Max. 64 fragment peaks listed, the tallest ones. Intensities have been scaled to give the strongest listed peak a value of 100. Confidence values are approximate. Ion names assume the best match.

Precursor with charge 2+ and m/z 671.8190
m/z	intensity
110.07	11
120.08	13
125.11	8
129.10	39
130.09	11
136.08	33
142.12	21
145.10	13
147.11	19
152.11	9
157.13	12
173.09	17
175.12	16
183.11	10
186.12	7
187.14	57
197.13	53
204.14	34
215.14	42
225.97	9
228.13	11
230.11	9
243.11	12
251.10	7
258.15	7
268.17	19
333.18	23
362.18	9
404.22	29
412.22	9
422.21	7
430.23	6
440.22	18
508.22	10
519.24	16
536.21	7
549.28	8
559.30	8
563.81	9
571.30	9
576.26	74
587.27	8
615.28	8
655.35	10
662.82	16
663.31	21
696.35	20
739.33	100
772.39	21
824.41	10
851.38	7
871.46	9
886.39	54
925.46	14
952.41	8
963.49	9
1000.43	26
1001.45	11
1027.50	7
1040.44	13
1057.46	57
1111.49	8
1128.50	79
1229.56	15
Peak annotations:
ion	m/z
y1	147.11
y2	333.18
y3	404.22
y4	519.24
y5	576.26
y6	739.33
y7	886.39
y8	1000.43
y9	1057.46
y10	1128.50
y11	1229.56
y11 2+	615.28
b2	215.14
b8	824.41
y1-H2O	129.10
y1-NH3	130.09
y9-NH3	1040.44
y10-NH3	1111.49
b2-H2O	197.13
b3-H2O	268.17
b5-NH3	440.22
b6-NH3	587.27
a2	187.14
precursor-H2O 2+	662.82
precursor-NH3 2+	663.31
internal TA-CO	145.10
internal TA	173.09
internal TAG	230.11
internal AGN	243.11
imm. F	120.08
imm. Y	136.08
Candidate: LTAGNFYGDAE(cam)K 70%
Precursor neutral mass: 1341.623 Da

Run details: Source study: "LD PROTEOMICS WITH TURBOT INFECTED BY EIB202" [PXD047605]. Sampled organism(s): Scophthalmus maximus. Sample conditions: material: liver lipid droplets; time: 48 hours post-injection; treatment: PBS injection (control). Peptides were generated by digestion with trypsin. Mass spectrometer: Q Exactive HF. Fragmentation method: HCD.